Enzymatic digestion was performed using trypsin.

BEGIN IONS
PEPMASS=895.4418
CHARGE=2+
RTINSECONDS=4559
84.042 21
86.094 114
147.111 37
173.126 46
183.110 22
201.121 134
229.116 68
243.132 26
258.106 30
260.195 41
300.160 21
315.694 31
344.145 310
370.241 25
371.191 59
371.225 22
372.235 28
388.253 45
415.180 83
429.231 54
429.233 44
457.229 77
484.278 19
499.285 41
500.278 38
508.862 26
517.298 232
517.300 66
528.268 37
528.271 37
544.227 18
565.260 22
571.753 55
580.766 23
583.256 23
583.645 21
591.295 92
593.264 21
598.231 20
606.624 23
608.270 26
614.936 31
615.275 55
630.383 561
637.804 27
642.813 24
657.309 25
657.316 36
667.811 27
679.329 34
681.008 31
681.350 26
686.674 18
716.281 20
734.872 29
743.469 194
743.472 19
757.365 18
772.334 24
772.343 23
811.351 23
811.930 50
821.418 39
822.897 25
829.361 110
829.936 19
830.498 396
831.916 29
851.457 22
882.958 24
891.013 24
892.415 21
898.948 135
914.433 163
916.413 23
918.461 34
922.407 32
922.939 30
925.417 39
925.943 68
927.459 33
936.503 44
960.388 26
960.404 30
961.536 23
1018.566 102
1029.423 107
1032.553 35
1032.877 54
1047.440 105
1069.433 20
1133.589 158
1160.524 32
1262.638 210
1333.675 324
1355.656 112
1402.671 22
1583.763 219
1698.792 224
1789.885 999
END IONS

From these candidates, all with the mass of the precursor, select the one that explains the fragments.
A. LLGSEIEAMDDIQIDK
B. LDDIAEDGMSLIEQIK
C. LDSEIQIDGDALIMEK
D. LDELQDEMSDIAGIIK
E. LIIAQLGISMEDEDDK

Option B. In terms of matched b and y ions, the counts are 3 for A, 22 for B, 3 for C, 3 for D and 1 for E.

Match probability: 0.99
Peak assignments: y1 147.111 | y2 260.195 | y3 388.253 | y4 517.298 | y5 630.383 | y6 743.469 | y7 830.498 | y8 961.536 | y9 1018.566 | y10 1133.589 | y11 1262.638 | y12 1333.675 | b2 229.116 | b3 344.145 | b4 457.229 | b5 528.268 | b6 657.309 | b7 772.334 | b8 829.361 | b9 960.404 | b10 1047.440 | b11 1160.524 | y3-17 371.225 | y4-18 499.285 | y4-17 500.278 | b8-18 811.351 | b10-18 1029.423 | a2 201.121 | a4 429.233 | precursor 1789.885 | internal-IE 243.132 | internal-EQ 258.106 | internal-IEQ 371.191 | internal-DDIA 415.180 | internal-LIEQ 484.278 | Imm-L/I 86.094